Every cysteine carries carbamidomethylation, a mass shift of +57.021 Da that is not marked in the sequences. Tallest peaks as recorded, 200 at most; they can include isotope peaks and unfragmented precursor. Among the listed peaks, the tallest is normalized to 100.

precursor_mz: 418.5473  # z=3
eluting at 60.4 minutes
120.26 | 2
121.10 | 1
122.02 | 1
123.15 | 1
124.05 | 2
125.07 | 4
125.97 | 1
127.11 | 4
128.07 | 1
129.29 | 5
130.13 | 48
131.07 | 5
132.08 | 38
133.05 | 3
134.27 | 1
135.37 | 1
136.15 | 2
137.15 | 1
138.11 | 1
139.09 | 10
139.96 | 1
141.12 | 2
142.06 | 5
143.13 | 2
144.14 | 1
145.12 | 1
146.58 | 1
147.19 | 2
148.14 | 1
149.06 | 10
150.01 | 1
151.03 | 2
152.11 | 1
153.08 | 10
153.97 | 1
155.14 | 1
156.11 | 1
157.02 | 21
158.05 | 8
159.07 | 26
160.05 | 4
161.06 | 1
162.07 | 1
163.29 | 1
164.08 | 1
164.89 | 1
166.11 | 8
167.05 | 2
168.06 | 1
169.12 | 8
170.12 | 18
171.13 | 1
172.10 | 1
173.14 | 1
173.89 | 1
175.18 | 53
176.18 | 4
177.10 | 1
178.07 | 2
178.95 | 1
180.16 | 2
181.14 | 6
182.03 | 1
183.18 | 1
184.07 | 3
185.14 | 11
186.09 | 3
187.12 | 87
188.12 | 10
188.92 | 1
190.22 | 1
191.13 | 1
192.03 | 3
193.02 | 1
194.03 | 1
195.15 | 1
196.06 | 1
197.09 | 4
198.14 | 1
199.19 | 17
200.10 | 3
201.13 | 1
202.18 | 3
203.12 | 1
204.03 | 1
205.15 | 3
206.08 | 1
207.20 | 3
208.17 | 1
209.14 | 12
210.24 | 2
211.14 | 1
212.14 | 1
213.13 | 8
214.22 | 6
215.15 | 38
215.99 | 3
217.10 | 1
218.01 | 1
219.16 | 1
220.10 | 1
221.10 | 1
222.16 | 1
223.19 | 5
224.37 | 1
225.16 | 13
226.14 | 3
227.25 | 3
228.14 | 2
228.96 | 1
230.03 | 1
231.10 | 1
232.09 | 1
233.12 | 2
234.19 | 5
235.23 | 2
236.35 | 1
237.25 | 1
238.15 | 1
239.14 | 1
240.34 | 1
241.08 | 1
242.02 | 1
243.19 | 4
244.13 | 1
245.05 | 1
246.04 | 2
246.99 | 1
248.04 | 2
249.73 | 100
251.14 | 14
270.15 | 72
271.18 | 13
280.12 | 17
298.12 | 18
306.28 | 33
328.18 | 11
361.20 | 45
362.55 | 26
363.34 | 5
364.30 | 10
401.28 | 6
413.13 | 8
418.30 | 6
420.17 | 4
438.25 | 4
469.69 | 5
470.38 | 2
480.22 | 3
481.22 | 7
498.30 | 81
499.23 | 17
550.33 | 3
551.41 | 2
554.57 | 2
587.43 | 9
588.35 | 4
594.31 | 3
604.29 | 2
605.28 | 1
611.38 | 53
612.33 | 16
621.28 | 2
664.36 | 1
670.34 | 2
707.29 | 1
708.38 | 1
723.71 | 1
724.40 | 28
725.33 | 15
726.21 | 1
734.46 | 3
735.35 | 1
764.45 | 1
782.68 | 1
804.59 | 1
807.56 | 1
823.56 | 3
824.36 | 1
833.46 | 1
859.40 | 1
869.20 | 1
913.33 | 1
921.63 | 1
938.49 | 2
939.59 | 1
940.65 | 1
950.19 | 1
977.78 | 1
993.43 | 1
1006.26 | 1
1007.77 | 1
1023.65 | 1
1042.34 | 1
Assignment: EWDVLLHADR
How sure: 99%
Precursor mass error: +0.0 ppm; Bonds covered: 6 of 9; Stretches of unproven order: E1-D3, A8-D9
Peak labels: y4(2+) (249.73), y4 (498.30), y1 (175.18), y5 (611.38), y3 (361.20), y5(2+) (306.28), y6 (724.40), imm W (159.07), b2-18 (298.12), y4 M+1 (499.23), y5 M+1 (612.33), y6 M+1 (725.33), y4-17 (481.22), y3(2+) (181.14), y7 (823.56)

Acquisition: Sample organism: Mycolicibacterium smegmatis. Conditions of this sample: material: whole cells; medium: Middlebrook 7H9; time: mid-exponential phase (OD600 0.8); genotype: wild type. The enzyme used for digestion was trypsin. MS instrument: Orbitrap Fusion. The fragment scans are low resolution (about ±0.5 m/z).